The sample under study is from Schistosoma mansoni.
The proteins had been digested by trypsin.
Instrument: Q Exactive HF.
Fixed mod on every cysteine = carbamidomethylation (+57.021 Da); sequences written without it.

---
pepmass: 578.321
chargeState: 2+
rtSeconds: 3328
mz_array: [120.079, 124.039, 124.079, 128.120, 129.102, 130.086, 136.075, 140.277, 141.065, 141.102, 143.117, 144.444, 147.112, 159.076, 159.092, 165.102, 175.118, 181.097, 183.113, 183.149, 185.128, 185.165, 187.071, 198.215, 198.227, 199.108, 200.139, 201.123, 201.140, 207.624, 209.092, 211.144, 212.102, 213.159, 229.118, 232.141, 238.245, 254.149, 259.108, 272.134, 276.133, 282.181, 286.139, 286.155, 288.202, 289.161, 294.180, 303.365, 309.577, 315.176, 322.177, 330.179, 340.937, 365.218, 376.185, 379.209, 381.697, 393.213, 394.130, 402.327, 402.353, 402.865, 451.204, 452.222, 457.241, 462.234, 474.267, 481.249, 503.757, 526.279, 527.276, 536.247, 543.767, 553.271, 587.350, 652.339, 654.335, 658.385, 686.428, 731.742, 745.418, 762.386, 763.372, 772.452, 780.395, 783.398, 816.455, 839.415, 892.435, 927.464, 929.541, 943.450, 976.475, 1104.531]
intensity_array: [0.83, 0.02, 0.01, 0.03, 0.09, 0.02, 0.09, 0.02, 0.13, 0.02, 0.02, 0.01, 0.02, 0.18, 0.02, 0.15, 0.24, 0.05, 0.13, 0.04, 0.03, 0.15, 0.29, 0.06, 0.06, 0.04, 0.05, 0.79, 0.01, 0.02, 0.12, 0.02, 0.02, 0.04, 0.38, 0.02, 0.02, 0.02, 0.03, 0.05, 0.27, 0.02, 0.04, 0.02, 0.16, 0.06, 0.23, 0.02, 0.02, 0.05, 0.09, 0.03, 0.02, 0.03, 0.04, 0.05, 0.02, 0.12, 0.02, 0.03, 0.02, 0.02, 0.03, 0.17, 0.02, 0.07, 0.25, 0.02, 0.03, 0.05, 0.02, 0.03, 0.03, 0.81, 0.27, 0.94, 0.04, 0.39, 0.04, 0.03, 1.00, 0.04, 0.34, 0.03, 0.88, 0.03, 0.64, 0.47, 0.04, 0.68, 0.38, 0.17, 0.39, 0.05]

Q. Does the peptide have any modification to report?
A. No, nothing to report.

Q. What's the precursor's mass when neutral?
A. 1154.627 Da, obtained as 2 × (m/z − 1.00728).

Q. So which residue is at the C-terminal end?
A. Arginine, written R.

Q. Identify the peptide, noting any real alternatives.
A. EPLASALGELR
How sure: 99%

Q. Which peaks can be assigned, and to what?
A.
175.118 → y1
199.108 → a2
209.092 → b2-H2O
282.181 → PLA internal
288.202 → y2
294.180 → y5++
322.177 → b3-H2O
393.213 → b4-H2O
457.241 → y4-NH3
474.267 → y4
587.350 → y5
658.385 → y6
745.418 → y7
816.455 → y8
929.541 → y9
Likely interfering peptide: GEVLDLQHGQQFFGR [z=3] - b2 187.071, y2 232.141, b3 286.139, y3 379.209, y4 526.279, y5 654.335, y7 839.415, y8 976.475, y9 1104.531